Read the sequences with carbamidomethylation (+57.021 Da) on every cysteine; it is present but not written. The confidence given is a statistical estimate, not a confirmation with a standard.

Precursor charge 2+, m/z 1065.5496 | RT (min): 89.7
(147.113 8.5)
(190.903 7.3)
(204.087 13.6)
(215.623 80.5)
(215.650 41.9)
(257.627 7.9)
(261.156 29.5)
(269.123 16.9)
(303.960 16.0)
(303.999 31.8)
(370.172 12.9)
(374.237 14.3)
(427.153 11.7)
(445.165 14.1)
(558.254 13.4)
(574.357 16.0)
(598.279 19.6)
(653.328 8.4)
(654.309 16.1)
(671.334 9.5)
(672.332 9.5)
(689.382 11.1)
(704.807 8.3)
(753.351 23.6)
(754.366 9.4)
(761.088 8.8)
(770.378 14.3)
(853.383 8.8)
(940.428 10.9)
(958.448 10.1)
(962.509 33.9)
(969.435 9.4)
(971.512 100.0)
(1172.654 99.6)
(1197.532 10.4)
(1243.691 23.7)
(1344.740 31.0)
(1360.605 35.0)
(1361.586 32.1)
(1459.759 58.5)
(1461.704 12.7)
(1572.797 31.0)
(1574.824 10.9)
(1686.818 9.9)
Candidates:
- TSPGNTIDTAPLSSVDSLINK (almost certain, 99%)
Mods: none; Molecular formula: C90H152N24O35; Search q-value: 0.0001; Organism: Bos taurus; Measured neutral mass: 2129.085 Da
Interpreted peaks:
y1: 147.113
y2: 261.156
int PGN: 269.123
int PGNT: 370.172
y3: 374.237
b6: 558.254
y5: 574.357
b7-H2O: 653.328
b7-NH3: 654.309
b7: 671.334
y6: 689.382
b10: 958.448
y9: 962.509
y19²⁺: 971.512
y11: 1172.654
y12: 1243.691
y13: 1344.740
y14: 1459.759

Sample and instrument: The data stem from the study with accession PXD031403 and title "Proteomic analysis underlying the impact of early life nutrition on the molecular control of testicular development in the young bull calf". Material from Bos taurus was analysed. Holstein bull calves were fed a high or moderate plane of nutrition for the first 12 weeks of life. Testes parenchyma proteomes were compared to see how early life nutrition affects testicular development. Experimental condition: material: testes parenchyma. The protein sample was treated with trypsin for digestion. The instrument in this experiment was Q Exactive; ions were fragmented by HCD.